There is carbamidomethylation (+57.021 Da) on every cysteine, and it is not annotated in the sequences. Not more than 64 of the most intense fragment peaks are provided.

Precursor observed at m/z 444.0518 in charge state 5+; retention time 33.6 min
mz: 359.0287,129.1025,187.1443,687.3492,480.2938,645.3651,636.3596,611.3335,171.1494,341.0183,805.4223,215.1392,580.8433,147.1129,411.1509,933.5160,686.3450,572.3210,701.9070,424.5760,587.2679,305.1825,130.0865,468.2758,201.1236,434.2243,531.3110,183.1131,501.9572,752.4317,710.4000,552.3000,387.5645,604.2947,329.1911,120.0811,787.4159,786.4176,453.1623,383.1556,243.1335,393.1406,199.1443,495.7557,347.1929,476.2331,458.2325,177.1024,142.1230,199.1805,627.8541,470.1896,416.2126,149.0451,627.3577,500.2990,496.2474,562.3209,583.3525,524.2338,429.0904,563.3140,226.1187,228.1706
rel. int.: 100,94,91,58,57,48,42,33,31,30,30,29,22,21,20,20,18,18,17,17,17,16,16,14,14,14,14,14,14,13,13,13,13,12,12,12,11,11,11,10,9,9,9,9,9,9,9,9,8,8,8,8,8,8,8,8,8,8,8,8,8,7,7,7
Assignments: y1 (147.1129); y3 (305.1825); y4 (434.2243); y5 (562.3209); y7 (805.4223); y8 (933.5160); y9^2 (531.3110); y10^2 (580.8433); y10^3 (387.5645); y11^2 (645.3651); y12^2 (701.9070); y12^3 (468.2758); y13^2 (752.4317); y13^3 (501.9572); y1-H2O (129.1025); y1-NH3 (130.0865); y4-H2O (416.2126); y7-H2O (787.4159); y11-H2O^2 (636.3596); b4-NH3 (470.1896); internal-KKGW (500.2990)
Interpretation: NEDKILTIEVKKGWKEGTK
Confidence: 0.99
Not ruled out: none found
Mods: none; Calculated monoisotopic mass: 2215.2212 Da; Mass error: +0.6 ppm; Bonds covered: 11 of 18; From protein: DnaJ homolog subfamily B member 1 (DNAJB1, P25685); Residues: 199-217

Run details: Species: Homo sapiens. Proteins were subjected to digestion with trypsin. Fragmentation | HCD.